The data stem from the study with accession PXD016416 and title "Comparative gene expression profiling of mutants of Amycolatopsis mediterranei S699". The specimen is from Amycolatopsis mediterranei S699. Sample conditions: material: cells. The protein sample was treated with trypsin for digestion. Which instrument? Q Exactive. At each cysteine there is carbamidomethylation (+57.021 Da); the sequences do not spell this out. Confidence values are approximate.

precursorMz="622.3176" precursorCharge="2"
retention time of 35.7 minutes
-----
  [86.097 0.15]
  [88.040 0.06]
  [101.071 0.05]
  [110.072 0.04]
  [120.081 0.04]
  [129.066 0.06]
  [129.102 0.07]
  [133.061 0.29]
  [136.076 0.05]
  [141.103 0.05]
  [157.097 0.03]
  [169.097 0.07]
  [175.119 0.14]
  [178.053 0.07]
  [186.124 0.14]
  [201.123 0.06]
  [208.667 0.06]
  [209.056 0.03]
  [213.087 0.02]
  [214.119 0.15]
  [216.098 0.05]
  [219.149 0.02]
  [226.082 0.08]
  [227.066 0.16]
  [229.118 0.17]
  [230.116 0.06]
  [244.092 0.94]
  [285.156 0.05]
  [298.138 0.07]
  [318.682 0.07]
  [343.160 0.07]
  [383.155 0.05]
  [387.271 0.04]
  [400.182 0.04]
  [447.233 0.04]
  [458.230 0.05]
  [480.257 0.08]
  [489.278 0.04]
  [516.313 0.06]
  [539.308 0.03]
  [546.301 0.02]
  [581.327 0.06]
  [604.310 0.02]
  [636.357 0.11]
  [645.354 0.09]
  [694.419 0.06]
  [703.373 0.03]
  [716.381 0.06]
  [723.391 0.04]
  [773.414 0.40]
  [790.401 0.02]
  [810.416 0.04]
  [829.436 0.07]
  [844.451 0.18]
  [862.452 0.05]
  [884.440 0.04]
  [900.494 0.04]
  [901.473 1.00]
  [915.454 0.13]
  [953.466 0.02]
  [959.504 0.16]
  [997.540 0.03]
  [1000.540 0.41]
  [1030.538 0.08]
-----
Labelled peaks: {"y1 +R": 175.119, "y3 +LV": 387.271, "y4 +E": 516.313, "y5 +E": 645.354, "y7 +GA": 773.414, "y8 +A": 844.451, "y9 +G": 901.473, "y10 +V": 1000.540, "b2 +DQ": 244.092, "b3 +V": 343.160, "b4 +G": 400.182, "y9-NH3": 884.440, "b2-H2O": 226.082, "b2-NH3": 227.066, "b4-NH3": 383.155, "a1": 88.040, "a2": 216.098, "internal GA": 129.066, "internal VG-CO": 129.102, "internal VG": 157.097, "immonium L/I": 86.097, "immonium Q": 101.071}
Match: DQVGAGAEELVR (high, 99%)
Mods: none | Theoretical neutral mass: 1242.6204 Da | Intensity explained: 60% | Bond coverage: 8 of 11 | Protein match: Tryptophan synthase alpha chain (trpA, A0A9R0NUF0) | Position in protein: 185-196 | Neutral mass: 1242.621 Da
Probable co-eluting peptide: NVAPSGLEDTIK, charge 2, m/z 622.33; its peaks: b2 214.119, b3 285.156, y8 862.452, y9 959.504, y10 1030.538